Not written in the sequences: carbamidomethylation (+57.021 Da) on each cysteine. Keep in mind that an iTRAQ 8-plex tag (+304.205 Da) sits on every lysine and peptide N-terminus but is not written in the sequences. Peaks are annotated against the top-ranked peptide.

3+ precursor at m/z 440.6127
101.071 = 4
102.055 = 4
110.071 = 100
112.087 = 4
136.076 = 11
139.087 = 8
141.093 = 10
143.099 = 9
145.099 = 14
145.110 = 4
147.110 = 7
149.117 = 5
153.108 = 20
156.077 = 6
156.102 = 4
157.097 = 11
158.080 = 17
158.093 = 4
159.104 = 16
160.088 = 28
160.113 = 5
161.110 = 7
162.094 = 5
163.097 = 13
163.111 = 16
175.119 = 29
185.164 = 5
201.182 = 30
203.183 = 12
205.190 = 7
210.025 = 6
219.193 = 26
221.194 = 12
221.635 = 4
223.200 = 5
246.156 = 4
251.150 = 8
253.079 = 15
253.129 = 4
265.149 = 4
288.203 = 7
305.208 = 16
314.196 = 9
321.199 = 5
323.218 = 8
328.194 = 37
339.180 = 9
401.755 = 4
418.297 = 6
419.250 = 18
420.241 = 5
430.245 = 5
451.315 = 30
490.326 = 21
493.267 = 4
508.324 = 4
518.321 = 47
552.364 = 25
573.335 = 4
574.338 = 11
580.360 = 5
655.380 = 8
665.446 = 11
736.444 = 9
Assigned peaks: 451.315: y1 +K, 552.364: y2 +T, 665.446: y3 +L, 401.755: y4++ +H, 419.250: b2 +GG, 518.321: b3 +V, 655.380: b4 +H, 328.194: b4++, 490.326: a3, 110.071: imm. H, 305.208: tag ion
Peptide: GGVHLTK
How sure: 0.95
Modifications: only the fixed ones; Share of listed intensity explained: 39%; Bond coverage: 5 of 6; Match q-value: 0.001; Neutral mass: 1318.816 Da

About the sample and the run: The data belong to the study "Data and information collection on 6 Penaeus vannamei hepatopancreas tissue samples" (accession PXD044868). Sample species: Penaeus vannamei. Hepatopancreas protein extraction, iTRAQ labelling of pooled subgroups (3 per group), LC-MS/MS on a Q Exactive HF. Sample conditions: material: hepatopancreas; treatment: white spot syndrome virus infection; time: 12 h post infection. For digestion, trypsin was used. Mass spectrometer used: Q Exactive HF.